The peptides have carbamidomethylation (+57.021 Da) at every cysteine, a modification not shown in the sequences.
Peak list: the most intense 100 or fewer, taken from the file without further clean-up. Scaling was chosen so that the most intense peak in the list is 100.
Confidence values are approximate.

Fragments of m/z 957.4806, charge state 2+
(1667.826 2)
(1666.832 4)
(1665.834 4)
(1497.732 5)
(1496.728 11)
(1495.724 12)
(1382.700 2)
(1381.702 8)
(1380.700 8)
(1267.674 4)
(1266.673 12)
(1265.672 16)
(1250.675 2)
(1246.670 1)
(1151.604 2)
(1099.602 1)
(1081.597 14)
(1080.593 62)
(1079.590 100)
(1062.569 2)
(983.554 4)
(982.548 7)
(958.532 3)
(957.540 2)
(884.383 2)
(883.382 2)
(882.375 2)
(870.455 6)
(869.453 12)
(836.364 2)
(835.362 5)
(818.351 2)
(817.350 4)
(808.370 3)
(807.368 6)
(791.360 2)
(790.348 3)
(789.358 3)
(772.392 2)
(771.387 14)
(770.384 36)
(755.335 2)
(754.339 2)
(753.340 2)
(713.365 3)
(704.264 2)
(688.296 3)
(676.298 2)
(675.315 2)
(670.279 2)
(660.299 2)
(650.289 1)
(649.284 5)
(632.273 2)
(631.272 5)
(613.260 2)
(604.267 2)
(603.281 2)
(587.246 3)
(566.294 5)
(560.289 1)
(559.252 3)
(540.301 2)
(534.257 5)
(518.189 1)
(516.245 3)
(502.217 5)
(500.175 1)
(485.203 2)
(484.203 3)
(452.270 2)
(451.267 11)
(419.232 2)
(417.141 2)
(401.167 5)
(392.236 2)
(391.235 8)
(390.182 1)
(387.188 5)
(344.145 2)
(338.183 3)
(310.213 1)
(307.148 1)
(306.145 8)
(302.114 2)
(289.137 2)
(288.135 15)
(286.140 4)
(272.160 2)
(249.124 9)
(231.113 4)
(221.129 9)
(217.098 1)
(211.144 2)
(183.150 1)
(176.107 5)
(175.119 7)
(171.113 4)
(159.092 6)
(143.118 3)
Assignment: FTGLDDWPLVGFDLYR
ID confidence: firm
Mods: none
Formula: C92H128N20O25
Theoretical neutral mass: 1912.9359 Da
Backbone bonds with an ion: 13 of 15
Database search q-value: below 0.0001
Source protein: Polyketide cyclase (GPY51_03975, A0A6L9JJG7)
Protein positions: 79-94
Species: Photorhabdus laumondii
Observed mass: 1912.947 Da
Stretches of unproven order: F1-T2, P8-L9
Peak assignments: 175.119 y1+, 338.183 y2+, 451.267 y3+, 566.294 y4+, 713.365 y5+, 770.384 y6+, 869.453 y7+, 1079.590 y9+, 540.301 y9++, 1265.672 y10+, 1380.700 y11+, 1495.724 y12+, 1665.834 y14+, 249.124 b2+, 306.145 b3+, 419.232 b4+, 534.257 b5+, 649.284 b6+, 835.362 b7+, 1062.569 y9-NH3+, 231.113 b2-H2O+, 288.135 b3-H2O+, 516.245 b5-H2O+, 631.272 b6-H2O+, 817.350 b7-H2O+, 221.129 a2+, 391.235 a4+, 807.368 a7+, 143.118 internal GL-CO, 171.113 internal GL, 183.150 internal PL-CO, 211.144 internal PL, 272.160 internal TGL, 286.140 internal GLD, 302.114 internal DW, 310.213 internal PLV, 344.145 internal LDD, 387.188 internal TGLD, 401.167 internal GLDD, 417.141 internal DDW, 159.092 Imm-W, 289.137 b3-H2O+ 13C, 307.148 b3+ 13C, 392.236 a4+ 13C, 452.270 y3+ 13C, 632.273 b6-H2O+ 13C, 650.289 b6+ 13C, 771.387 y6+ 13C, 772.392 y6+ 13C2, 808.370 a7+ 13C, 818.351 b7-H2O+ 13C, 836.364 b7+ 13C, 870.455 y7+ 13C, 1080.593 y9+ 13C, 1081.597 y9+ 13C2, 1266.673 y10+ 13C, 1267.674 y10+ 13C2, 1381.702 y11+ 13C, 1382.700 y11+ 13C2, 1496.728 y12+ 13C, 1497.732 y12+ 13C2, 1666.832 y14+ 13C, 1667.826 y14+ 13C2

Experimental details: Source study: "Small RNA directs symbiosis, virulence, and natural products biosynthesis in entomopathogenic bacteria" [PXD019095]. organism=Photorhabdus laumondii. Cell pellets lysed in deoxycholate buffer, reduced with TCEP, alkylated with chloroacetamide, trypsin digested, desalted on C18 spin columns; nanoLC C18 30 min gradient on Q Exactive Plus, label-free quantification. The digest was prepared with trypsin.